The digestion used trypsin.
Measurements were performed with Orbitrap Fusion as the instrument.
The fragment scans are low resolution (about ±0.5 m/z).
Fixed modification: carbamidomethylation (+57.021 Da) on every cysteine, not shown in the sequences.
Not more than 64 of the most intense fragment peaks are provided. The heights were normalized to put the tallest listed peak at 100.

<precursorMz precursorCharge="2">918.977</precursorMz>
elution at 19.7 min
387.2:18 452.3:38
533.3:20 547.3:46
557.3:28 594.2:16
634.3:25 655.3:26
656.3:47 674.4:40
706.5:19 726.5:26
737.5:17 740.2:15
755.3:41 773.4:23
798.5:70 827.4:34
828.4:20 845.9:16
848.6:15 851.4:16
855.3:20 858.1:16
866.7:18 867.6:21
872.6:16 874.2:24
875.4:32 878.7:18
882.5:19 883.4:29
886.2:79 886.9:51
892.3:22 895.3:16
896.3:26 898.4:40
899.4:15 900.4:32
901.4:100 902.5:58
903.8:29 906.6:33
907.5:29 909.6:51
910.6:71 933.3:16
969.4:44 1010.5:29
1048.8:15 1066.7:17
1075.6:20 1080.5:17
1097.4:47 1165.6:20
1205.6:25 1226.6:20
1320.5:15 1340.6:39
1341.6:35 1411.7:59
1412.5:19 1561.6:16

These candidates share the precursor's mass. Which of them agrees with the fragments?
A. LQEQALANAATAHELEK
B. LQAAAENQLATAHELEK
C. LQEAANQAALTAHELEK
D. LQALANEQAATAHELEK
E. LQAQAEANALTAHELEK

(D)
Count of matched b and y ions: 10 for A, 8 for B, 8 for C, 15 for D and 7 for E.

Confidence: 99%
Peak identities:
mz,ion
798.5,y15++
1411.7,y13+
909.6,p-H2O++
1097.4,y10+
969.4,y9+
898.4,y8+
1340.6,y12+
1341.6,y12+ M+1
827.4,y7+
1010.5,b10+
655.3,y5+
726.5,y6+
828.4,y7+ M+1
1226.6,y11+
1165.6,b12-NH3+
706.5,y13++
1412.5,y13+ M+1
1080.5,y10-NH3+
1561.6,b15+
594.2,b6-NH3+
845.9,b16++
851.4,b8-NH3+
899.4,y8+ M+1
740.2,b7+